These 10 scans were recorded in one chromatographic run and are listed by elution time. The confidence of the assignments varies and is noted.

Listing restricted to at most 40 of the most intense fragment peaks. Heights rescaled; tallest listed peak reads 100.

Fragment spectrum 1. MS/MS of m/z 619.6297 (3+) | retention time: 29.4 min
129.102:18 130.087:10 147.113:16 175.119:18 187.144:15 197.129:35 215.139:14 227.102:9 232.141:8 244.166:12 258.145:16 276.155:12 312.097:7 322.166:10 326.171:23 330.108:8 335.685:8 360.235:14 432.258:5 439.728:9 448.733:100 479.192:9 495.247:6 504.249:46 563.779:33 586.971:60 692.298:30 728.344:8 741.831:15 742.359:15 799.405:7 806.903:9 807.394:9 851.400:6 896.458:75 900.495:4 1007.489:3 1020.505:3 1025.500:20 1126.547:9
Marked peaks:
- y1-H2O, 129.102
- y1-NH3, 130.087
- y1, 147.113
- y2-H2O, 258.145
- y2, 276.155
- b6-H3PO4++, 322.166
- int(PEV), 326.171
- b8++, 479.192
- precursor-H3PO4+++, 586.971
- b12++, 692.298
- b13++, 741.831
- b15-H3PO4++, 806.903
- y8, 900.495
Best candidate: SSRRSS[Phospho]SELSPEVVEK
Confidence: unlikely
Competing matches: SSRRS[Phospho]SSELSPEVVEK - unlikely; SS[Phospho]RRSSSELSPEVVEK - unlikely; S[Phospho]SRRSSSELSPEVVEK - unlikely
The fragments leave the site open.

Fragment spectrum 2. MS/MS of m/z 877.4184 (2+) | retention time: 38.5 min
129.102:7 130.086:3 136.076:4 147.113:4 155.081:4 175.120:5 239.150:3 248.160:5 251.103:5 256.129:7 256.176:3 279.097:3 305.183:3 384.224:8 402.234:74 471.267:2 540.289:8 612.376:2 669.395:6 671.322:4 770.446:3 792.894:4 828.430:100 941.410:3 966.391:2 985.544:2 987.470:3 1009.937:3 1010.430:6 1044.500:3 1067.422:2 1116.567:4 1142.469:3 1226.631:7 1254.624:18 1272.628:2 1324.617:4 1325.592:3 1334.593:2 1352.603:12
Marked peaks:
- y1-H2O, 129.102
- y1-NH3, 130.086
- y1, 147.113
- int(GP), 155.081
- b2-NH3, 239.150
- y2, 248.160
- int(TGP), 256.129
- b2, 256.176
- y3, 305.183
- y4-H2O, 384.224
- y4, 402.234
- b4, 471.267
- b5-H3PO4, 540.289
- y6, 612.376
- y7, 669.395
- b6-H3PO4, 671.322
- y8, 770.446
- precursor-H3PO4++, 828.430
- b9-H2O, 966.391
- y11, 985.544
- b10-H3PO4, 987.470
- b11-H3PO4, 1044.500
- b10-H2O, 1067.422
- y12, 1116.567
- b11, 1142.469
- b13-H3PO4, 1254.624
- a13, 1324.617
- b13-H2O, 1334.593
- b13, 1352.603
Best candidate: VRTNS[Phospho]MGSATGPLPGTK
Confidence: confident
Backbone bonds with an ion: 11 of 16

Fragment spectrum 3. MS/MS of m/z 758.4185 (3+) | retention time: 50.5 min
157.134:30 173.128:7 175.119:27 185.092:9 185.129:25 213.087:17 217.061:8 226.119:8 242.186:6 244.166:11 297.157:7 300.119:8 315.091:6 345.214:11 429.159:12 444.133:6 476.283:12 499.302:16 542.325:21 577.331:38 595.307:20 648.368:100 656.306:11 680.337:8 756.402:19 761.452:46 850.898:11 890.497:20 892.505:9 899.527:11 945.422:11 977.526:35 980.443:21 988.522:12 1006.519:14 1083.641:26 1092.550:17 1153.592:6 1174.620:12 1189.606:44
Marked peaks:
- a2, 157.134
- y1, 175.119
- int(DP-CO), 185.092
- b2, 185.129
- int(DP), 213.087
- int(IK), 242.186
- int(PDS), 300.119
- int(PDSE), 429.159
- y4, 476.283
- b10++, 542.325
- y5, 577.331
- y11++, 595.307
- y6, 648.368
- b14++, 756.402
- y7, 761.452
- y8, 890.497
- y9, 977.526
- b10, 1083.641
- y10, 1092.550
- y11, 1189.606
Best candidate: ALIKEKLTADPDSEIATTSLR as its M+1 isotope
Confidence: confident
Backbone bonds with an ion: 10 of 20

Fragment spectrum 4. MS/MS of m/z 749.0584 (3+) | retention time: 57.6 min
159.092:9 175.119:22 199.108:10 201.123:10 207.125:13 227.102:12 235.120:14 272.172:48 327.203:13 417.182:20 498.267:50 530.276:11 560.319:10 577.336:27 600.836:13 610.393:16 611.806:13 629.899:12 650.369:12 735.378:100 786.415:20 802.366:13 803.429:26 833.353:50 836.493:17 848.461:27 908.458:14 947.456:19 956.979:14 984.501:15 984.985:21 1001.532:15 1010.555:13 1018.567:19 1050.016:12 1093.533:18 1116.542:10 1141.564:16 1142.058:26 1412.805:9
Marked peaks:
- b3++, 159.092
- y1, 175.119
- b2-NH3, 199.108
- b4-NH3++, 207.125
- int(PE), 227.102
- y2, 272.172
- int(PTK), 327.203
- y7++, 417.182
- y4, 498.267
- b5, 577.336
- b11++, 600.836
- int(PTKAVL), 610.393
- b12++, 650.369
- y7-H3PO4, 735.378
- b7, 803.429
- y7, 833.353
- y8-H3PO4, 848.461
- y16++, 908.458
- b9-NH3, 984.501
- b9, 1001.532
- y10-H3PO4, 1018.567
- y10, 1116.542
- b13, 1412.805
Best candidate: KSTLFPEPTKAVLPAS[Phospho]PEPR
Confidence: confident
Backbone bonds with an ion: 12 of 19

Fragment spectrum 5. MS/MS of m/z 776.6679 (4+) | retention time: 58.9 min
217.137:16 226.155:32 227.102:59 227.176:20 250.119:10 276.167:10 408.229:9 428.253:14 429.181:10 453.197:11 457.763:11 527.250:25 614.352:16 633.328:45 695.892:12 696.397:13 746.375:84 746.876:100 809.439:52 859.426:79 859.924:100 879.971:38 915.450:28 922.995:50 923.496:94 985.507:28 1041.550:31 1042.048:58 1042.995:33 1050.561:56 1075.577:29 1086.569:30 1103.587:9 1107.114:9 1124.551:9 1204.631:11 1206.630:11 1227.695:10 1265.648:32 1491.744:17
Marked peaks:
- y2, 276.167
- b8-H2O++, 408.229
- b9-H2O++, 457.763
- y5, 527.250
- y17++, 879.971
- y18++, 923.496
- y22++, 1086.569
- y10, 1103.587
- y11, 1204.631
- y25-NH3++, 1206.630
Best candidate: QAKLPHASVPSAASPLSSGLTSFTLKPD[Dehydrated]GTR
Confidence: unlikely
Competing matches: QAKLPHASVPSAASPLSSGLTSFTLKPDGT[Dehydrated]R - unlikely
The fragments leave the site open.

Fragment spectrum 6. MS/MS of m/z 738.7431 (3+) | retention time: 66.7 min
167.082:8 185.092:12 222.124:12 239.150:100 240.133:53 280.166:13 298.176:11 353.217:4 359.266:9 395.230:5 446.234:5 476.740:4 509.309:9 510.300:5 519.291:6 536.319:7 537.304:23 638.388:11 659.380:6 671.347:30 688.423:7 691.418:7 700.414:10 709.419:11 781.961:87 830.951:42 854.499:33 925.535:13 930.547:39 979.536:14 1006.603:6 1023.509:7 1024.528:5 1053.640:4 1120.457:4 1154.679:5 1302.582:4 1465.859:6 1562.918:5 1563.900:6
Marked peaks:
- int(PS-H2O), 167.082
- int(PS), 185.092
- b2-H2O, 239.150
- b2-NH3, 240.133
- int(PSI-H2O), 280.166
- int(PSI), 298.176
- y3, 359.266
- int(PSIP), 395.230
- y8++, 476.740
- b5-H2O, 536.319
- b5-NH3, 537.304
- int(PPTLTK), 638.388
- y6, 688.423
- y15-H3PO4++, 781.961
- y15++, 830.951
- y8-H3PO4, 854.499
- y9-H3PO4, 925.535
- y18-H3PO4++, 930.547
- y18++, 979.536
- y9, 1023.509
- y10-H3PO4, 1053.640
- y11-H3PO4, 1154.679
- y14-H3PO4, 1465.859
- y15-H3PO4, 1562.918
Best candidate: QKPSIPPTLTKAPS[Phospho]LTDLVK
Confidence: probable
Backbone bonds with an ion: 6 of 19

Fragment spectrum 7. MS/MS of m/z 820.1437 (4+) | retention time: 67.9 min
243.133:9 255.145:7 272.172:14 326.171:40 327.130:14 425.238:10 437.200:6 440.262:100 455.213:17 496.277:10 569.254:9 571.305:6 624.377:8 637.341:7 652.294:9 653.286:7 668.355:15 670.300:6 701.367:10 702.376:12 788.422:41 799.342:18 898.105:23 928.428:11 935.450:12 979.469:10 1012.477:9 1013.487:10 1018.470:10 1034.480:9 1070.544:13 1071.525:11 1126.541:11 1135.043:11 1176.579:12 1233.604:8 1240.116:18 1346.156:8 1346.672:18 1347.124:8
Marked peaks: nothing assigned
Best candidate: not identified

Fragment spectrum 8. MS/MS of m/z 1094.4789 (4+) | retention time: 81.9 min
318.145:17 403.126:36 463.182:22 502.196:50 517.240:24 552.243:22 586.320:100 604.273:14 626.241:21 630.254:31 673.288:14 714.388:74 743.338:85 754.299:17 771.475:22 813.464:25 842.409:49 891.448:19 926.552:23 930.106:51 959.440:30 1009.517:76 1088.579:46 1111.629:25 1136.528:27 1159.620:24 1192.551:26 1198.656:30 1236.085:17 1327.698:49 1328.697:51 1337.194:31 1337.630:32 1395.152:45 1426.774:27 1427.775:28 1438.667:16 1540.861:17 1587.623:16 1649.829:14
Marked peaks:
- int(PGY), 318.145
- b4, 463.182
- int(PGYAQ), 517.240
- int(PYYQ), 552.243
- int(PGYAQS), 604.273
- b5, 626.241
- b6, 754.299
- y7, 771.475
- y27+++, 930.106
- y20++, 1009.517
- y10, 1088.579
- y22++, 1136.528
- y11, 1159.620
- y24++, 1236.085
- y26-NH3++, 1337.630
- b13, 1587.623
- y16, 1649.829
Best candidate: DSPYYQGFESYYSPGYAQSS[Phospho]PGTLTSSSQAGMEGQPLKTK
Confidence: likely
Competing matches: DSPYYQGFESYYSPGYAQS[Phospho]SPGTLTSSSQAGMEGQPLKTK - unlikely
The fragments leave the site open.

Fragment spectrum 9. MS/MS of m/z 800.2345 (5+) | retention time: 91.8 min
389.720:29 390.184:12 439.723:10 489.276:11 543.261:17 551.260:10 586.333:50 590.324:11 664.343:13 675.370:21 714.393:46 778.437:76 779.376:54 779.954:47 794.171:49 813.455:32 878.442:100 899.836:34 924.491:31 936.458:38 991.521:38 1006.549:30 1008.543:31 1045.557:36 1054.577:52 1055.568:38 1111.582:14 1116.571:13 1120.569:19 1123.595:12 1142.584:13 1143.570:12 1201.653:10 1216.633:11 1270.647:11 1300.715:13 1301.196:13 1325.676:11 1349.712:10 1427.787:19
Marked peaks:
- y6++, 389.720
- int(PMDAK), 543.261
- y5-NH3, 664.343
- y12++, 714.393
- y6, 778.437
- y24+++, 899.836
- b18-NH3++, 924.491
- y8, 1006.549
- b21++, 1116.571
- y19++, 1123.595
- b12, 1300.715
- y12, 1427.787
Best candidate: VFPMDAKPSLLTPPGSILISS[Phospho]PIKPNPLDLPQLQHR
Confidence: unlikely
Competing matches: VFPMDAKPSLLTPPGSILIS[Phospho]SPIKPNPLDLPQLQHR - unlikely; VFPMDAKPSLLTPPGS[Phospho]ILISSPIKPNPLDLPQLQHR - unlikely
The fragments leave the site open.

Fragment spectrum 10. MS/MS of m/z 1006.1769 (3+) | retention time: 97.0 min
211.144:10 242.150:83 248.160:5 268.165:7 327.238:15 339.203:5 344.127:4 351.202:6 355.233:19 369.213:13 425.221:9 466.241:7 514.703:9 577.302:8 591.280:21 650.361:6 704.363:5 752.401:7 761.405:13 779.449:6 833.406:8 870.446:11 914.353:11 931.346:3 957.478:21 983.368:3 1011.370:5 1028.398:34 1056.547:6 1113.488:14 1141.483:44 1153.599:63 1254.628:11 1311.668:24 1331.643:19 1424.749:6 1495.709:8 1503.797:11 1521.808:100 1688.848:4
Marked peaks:
- int(IP), 211.144
- b3, 242.150
- int(PIG), 268.165
- a4, 327.238
- b4, 355.233
- int(PIGT), 369.213
- y3, 466.241
- y10++, 577.302
- y5, 650.361
- y13-NH3++, 704.363
- y14-H2O++, 752.401
- y14++, 761.405
- y7, 870.446
- y8, 957.478
- y9, 1056.547
- y10, 1153.599
- y12, 1311.668
- y25++, 1331.643
- y13, 1424.749
- b15, 1495.709
- y14-H2O, 1503.797
- y14, 1521.808
Best candidate: AAVIPPM[Oxidation]VS[Dehydrated]CTPCNIPIGTPVSGYALYQR
Confidence: unlikely
Competing matches: AAVIPPM[Oxidation]VSCT[Dehydrated]PCNIPIGTPVSGYALYQR - unlikely
The fragments leave the site open.

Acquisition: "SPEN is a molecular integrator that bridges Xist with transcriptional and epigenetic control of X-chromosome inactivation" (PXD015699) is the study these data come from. The sample was sourced from Mus musculus. Conditions of this sample: material: nuclear extract; extract: GFP-trap immunoprecipitate. The enzyme used for digestion was trypsin. Instrument: Q Exactive HF-X, HCD.